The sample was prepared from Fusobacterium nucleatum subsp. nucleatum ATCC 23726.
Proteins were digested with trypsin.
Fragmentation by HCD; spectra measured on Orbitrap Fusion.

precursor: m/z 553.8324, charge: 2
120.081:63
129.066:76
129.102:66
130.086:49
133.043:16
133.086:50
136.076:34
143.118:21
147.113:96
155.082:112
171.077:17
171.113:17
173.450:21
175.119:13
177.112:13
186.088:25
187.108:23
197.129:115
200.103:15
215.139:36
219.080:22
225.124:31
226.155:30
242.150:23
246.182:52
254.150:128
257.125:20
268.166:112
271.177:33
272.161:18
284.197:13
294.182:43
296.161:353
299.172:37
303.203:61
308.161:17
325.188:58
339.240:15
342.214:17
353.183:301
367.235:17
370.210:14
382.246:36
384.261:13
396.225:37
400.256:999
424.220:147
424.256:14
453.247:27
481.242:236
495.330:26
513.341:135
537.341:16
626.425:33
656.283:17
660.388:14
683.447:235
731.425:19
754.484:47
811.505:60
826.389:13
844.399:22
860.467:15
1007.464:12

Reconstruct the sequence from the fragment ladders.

Precursor at m/z 553.8324 and 2+, hence neutral mass 1105.650 Da.

y ions read from the C-terminal end; the starting point is water plus a proton (19.018):
y1 147.113: +128.095 = K
y2 246.182: +99.069 = V
y3 303.203: +57.021 = G
y4 400.256: +97.053 = P
y5 513.341: +113.085 = L/I
y6 626.425: +113.084 = L/I
y7 683.447: +57.022 = G
y8 754.484: +71.037 = A
y9 811.505: +57.021 = G
Spacing between the final y ion and MH+: 295.15 = a gap of unknown composition

b series | from N-terminus | start H+ (1.007):
b? 225.124: +224.117 = a gap of unknown composition
b? 296.161: +71.037 = A
b? 353.183: +57.022 = G
b? 424.220: +71.037 = A
b? 481.242: +57.022 = G

These singly charged ions give only part of the sequence: [224.117]AGAGLLPGVK. Each L may be isoleucine.

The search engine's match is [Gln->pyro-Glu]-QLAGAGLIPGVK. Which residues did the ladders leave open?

224.117 = [Gln->pyro-Glu]-QL (calculated 224.116)
Total: 1105.650 Da calculated, 1105.650 Da from the precursor.

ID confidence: almost certain, 99%
Peak labels: y4 400.256, b3 296.161, b4 353.183, b6 481.242, y7 683.447, b5 424.220, y5 513.341, int PGV 254.150, a2 197.129, int PG 155.082, a3 268.166, y1 147.113, int AG 129.066, y1-H2O 129.102, y3 303.203, y9 811.505, a4 325.188, y2 246.182, y1-NH3 130.086, y8 754.484, a5 396.225, int GAGL 299.172, y4-H2O 382.246, y6 626.425, b2 225.124, a6 453.247, int GAG 186.088, int LAG 242.150, int GL-CO 143.118, int AGAG 257.125, int GL 171.113, int IPGV 367.235, int AGA 200.103, int GLI 284.197